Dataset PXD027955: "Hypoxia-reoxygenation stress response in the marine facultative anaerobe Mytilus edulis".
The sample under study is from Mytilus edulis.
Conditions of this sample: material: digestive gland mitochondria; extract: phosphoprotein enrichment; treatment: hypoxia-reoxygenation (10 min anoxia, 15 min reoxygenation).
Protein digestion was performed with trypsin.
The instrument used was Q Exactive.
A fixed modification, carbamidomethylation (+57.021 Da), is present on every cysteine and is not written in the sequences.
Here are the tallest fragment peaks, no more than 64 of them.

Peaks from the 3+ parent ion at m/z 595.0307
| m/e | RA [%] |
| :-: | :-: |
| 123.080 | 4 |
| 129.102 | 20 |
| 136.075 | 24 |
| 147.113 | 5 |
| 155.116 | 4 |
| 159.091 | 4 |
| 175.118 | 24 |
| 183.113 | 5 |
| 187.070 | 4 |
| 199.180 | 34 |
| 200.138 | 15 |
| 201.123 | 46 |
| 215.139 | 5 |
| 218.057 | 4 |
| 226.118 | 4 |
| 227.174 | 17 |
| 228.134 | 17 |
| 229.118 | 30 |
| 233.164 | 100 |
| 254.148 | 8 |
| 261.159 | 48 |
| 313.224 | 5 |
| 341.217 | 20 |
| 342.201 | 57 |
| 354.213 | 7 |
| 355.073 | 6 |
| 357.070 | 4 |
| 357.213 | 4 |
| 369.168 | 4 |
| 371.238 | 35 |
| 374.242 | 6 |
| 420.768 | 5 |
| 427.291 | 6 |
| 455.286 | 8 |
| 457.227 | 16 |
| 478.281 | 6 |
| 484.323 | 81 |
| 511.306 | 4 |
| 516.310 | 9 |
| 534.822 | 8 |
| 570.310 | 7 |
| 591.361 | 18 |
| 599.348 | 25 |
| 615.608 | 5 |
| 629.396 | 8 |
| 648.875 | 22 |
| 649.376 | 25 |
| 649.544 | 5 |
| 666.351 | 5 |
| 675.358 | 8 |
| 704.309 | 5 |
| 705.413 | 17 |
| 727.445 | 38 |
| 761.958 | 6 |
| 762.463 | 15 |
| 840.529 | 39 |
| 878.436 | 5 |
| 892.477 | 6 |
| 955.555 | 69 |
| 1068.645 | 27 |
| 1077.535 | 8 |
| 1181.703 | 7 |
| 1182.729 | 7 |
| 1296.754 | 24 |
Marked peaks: y1+ = 175.118, y3+ = 371.238, y4+ = 484.323, y5+ = 599.348, y6+ = 727.445, y7+ = 840.529, y7++ = 420.768, y8+ = 955.555, y8++ = 478.281, y9+ = 1068.645, y9++ = 534.822, y10++ = 591.361, y11+ = 1296.754, y11++ = 648.875, y12++ = 705.413, y13++ = 761.958, b2+ = 261.159, b3+ = 374.242, y3-NH3+ = 354.213, a2+ = 233.164, int II-CO = 199.180, int ID-CO = 201.123, int II = 227.174, int ID = 229.118, int IID = 342.201, int DIK = 357.213, int IIDL = 455.286, int DLID = 457.227, y11++ isotope = 649.376
Candidate sequences:
  LFIIDLIDIKDIPVR - very high
Calculated monoisotopic mass: 1782.0655 Da
Precursor mass error: +2.7 ppm
Share of listed intensity explained: 76%
Backbone bonds with an ion: 12 of 14
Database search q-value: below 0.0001
Species: Mytilus edulis
Measured neutral mass: 1782.070 Da